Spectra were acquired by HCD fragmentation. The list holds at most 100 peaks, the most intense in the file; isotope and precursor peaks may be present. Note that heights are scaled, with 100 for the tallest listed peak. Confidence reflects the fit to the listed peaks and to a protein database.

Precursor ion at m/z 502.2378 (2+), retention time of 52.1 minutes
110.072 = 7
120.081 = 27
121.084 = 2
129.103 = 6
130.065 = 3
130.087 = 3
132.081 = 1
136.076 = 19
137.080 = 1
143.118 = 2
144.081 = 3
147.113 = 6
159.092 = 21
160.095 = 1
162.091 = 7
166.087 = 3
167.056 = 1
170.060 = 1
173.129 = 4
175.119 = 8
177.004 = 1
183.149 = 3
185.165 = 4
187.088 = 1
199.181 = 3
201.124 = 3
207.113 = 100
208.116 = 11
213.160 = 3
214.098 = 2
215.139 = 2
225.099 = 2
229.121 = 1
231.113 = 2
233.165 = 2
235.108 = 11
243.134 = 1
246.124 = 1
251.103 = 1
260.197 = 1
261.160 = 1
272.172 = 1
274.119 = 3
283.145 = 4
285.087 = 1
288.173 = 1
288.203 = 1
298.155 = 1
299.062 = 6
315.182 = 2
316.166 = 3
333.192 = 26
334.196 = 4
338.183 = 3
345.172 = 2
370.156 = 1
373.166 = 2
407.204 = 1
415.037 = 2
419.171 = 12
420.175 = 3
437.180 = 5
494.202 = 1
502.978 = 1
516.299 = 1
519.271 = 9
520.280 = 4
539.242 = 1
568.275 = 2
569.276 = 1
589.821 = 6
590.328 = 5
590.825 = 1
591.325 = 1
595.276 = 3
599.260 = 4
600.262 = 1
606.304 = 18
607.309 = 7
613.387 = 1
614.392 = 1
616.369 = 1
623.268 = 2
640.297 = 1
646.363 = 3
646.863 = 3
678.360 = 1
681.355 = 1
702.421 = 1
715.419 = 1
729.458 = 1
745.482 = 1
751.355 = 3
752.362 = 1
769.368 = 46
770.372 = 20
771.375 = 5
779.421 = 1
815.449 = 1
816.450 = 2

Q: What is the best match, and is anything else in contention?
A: FSYSWWK
How sure: 99%
Competing matches: -

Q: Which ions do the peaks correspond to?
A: [(120.081, "immonium F"), (121.084, "immonium F iso1"), (129.103, "y1-H2O"), (130.087, "y1-NH3"), (136.076, "immonium Y"), (137.080, "immonium Y iso1"), (147.113, "y1"), (159.092, "immonium W"), (160.095, "immonium W iso1"), (207.113, "a2"), (208.116, "a2 iso1"), (235.108, "b2"), (246.124, "int(SW-CO)"), (251.103, "int(SY)"), (274.119, "int(SW)"), (315.182, "y2-H2O"), (316.166, "y2-NH3"), (333.192, "y2"), (334.196, "y2 iso1"), (345.172, "int(WW-CO)"), (373.166, "int(WW)"), (419.171, "int(YSW-H2O)"), (420.175, "int(YSW-H2O) iso1"), (437.180, "int(YSW)"), (519.271, "y3"), (606.304, "y4"), (607.309, "y4 iso1"), (751.355, "y5-H2O"), (752.362, "y5-H2O iso1"), (769.368, "y5"), (770.372, "y5 iso1"), (771.375, "y5 iso2")]

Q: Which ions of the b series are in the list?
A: b2.

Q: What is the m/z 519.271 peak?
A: m/z 519.271 is assigned as y3, that is, the last 3 residues (WWK), charge 1+.